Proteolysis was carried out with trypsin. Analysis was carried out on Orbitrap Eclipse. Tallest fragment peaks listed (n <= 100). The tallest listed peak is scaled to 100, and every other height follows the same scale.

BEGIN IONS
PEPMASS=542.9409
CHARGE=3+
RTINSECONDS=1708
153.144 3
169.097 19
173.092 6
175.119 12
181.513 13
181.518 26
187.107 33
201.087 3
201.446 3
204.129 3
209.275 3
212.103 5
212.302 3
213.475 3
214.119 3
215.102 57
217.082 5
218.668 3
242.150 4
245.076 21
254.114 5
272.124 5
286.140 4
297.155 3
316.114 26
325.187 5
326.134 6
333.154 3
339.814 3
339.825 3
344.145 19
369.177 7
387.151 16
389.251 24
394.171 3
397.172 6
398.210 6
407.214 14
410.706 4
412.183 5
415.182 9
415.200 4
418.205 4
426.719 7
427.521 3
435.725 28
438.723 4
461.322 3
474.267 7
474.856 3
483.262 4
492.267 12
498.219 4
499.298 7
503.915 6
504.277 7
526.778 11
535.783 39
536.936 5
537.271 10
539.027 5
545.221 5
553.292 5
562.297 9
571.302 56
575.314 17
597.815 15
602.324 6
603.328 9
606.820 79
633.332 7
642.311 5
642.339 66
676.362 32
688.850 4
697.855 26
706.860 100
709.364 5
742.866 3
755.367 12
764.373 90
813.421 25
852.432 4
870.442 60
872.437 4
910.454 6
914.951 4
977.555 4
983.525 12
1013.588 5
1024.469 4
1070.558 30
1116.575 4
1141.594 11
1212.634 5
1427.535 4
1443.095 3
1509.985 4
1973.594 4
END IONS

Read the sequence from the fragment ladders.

The uncharged mass of the precursor at m/z 542.9409 (3+) is 1625.801 Da.

y ladder (C-terminus first), start = water + proton (19.018):
y1 175.119: +156.101 = R
y3 389.251: +214.132 = a gap that fits L/I + T (order open)
y4 504.277: +115.026 = D
y5 575.314: +71.037 = A
y6 676.362: +101.048 = T
y7 813.421: +137.059 = H
y8 870.442: +57.021 = G
y9 983.525: +113.083 = L/I
y10 1070.558: +87.033 = S
y11 1141.594: +71.036 = A
y12 1212.634: +71.040 = A
Spacing between the final y ion and MH+: 414.17 = an open gap

The b-ion series, read from the N-terminus, with a start of 1.007 (one proton):
b2 215.102: +214.095 = a gap that fits D + V (order open)
b3 344.145: +129.043 = E
b4 415.182: +71.037 = A

Result: [gap 214.095]EAAASLGHTAD[gap 214.132]R, incomplete where a mass is shown. L = Leu or Ile.

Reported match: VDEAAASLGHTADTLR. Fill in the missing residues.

214.095 Da is VD, whose residues add up to 214.095.
214.132 Da is TL, whose residues add up to 214.132.
The peptide's calculated mass is 1625.801 Da.

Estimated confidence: 99%
Fragment annotation: 173.092: int TA, 175.119: y1, 187.107: a2, 201.087: int EA, 214.119: int AAA, 215.102: b2, 217.082: int DT, 245.076: int DE, 254.114: int EAA-H2O, 272.124: int EAA, 316.114: int DEA, 326.134: b3-H2O, 344.145: b3, 387.151: int DEAA, 389.251: y3, 397.172: b4-H2O, 398.210: y7-H2O++, 407.214: y7++, 415.182: b4, 426.719: y8-H2O++, 435.725: y8++, 483.262: y9-H2O++, 492.267: y9++, 504.277: y4, 526.778: y10-H2O++, 535.783: y10++, 536.936: precursor-H2O+++, 562.297: y11-H2O++, 571.302: y11++, 575.314: y5, 597.815: y12-H2O++, 606.820: y12++, 633.332: y13-H2O++, 642.339: y13++, 676.362: y6, 697.855: y14-H2O++, 706.860: y14++, 755.367: y15-H2O++, 764.373: y15++, 813.421: y7, 852.432: y8-H2O, 870.442: y8, 983.525: y9, 1070.558: y10, 1141.594: y11, 1212.634: y12